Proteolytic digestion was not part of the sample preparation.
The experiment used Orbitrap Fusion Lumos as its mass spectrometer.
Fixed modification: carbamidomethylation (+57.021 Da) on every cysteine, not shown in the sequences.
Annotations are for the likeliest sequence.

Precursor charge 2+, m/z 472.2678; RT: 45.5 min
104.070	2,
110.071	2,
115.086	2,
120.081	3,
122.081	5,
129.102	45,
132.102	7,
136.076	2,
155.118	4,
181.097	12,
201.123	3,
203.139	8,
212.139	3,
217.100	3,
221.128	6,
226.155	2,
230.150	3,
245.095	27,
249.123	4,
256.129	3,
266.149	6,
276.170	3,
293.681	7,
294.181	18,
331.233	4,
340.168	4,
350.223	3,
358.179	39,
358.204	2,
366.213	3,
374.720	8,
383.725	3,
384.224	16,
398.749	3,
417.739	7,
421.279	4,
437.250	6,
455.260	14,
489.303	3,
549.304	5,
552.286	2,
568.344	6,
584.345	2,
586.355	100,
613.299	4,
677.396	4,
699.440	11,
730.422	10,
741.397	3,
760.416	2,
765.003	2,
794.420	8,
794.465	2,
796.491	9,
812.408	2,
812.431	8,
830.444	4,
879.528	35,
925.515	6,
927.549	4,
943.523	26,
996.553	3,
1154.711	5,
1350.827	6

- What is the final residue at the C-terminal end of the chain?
  L/I, that is, leucine or isoleucine.

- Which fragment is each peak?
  {"y1": 132.102, "y2": 203.139, "y3": 331.233, "y5": 489.303, "y6": 586.355, "y6²⁺": 293.681, "y7": 699.440, "y7²⁺": 350.223, "y8": 796.491, "y8²⁺": 398.749, "b2": 245.095, "b3": 358.179, "b6": 613.299, "b7": 741.397, "b8": 812.431, "y6-H2O": 568.344, "b2-CH4SO": 181.097, "b3-CH4SO": 294.181, "b3-H2O": 340.168, "b6-CH4SO": 549.304, "b7-CH4SO": 677.396, "b8-H2O": 794.420, "a2": 217.100, "prec": 943.523, "internal TK-H2O": 212.139, "internal TK": 230.150, "internal PGT": 256.129, "internal PGTK": 384.224, "internal PGTKA": 455.260}

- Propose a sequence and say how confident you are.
  M(ox)PLPGTKAL
Certainty: 99%
Next best: none in contention

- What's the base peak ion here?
  The signal at m/z 586.355 corresponds to y6, namely the last 6 residues (PGTKAL), charge 1+.

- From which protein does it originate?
  Synergin gamma (SYNRG, Q9UMZ2), residues 500 to 508.

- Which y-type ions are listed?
  y1, y2, y3, y5, y6, y7 and y8.

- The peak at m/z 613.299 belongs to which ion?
  The identity of the m/z 613.299 peak is b6: the first 6 residues (MPLPGT), charge 1+.